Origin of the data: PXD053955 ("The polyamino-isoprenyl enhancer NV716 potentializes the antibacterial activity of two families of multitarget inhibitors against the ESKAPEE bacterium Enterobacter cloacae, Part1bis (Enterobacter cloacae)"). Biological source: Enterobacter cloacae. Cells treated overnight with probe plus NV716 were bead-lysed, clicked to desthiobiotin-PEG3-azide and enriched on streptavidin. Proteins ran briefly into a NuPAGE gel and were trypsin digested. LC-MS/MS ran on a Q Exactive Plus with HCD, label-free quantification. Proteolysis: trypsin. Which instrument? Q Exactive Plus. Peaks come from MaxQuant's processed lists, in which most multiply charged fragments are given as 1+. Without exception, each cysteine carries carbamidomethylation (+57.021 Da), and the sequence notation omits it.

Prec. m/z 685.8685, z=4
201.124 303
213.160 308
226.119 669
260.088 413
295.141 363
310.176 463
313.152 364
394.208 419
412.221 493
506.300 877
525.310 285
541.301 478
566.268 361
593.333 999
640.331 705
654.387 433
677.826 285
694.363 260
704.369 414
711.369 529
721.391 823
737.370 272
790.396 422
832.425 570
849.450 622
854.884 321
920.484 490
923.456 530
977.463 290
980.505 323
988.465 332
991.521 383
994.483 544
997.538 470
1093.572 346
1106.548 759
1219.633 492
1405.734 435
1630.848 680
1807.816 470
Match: VIEQALK[+43.0058]DGIPQSVIDAAQQSPVYK (confidence 90%)
PTMs: carbamylation on K7 | Share of listed intensity explained: 68% | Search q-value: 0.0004 | Protein: nitrate reductase (quinone) (narH, A0A427KG92) | Observed mass: 2739.445 Da | Residues whose order the peaks leave open: V1-I2, E3-A5, K7-G9, P11-Q12, S13-V14, P22-V23, Y24-K25
Peak labels:
213.16 b2
226.12 int(PQ)
295.14 int(PQS-H2O)
310.18 y2
313.15 int(PQS)
412.22 int(PQSV)
506.30 y4
541.30 b5
593.33 y5
640.33 int(PQSVID)
654.39 b6
694.36 y13-H2O²⁺
704.37 y6-NH3
721.39 y6
832.43 y7-NH3
849.45 y7
920.48 y8
980.51 b9-NH3
991.52 y9
997.54 b9
1106.55 y10
1219.63 y11
1405.73 y13
1630.85 y15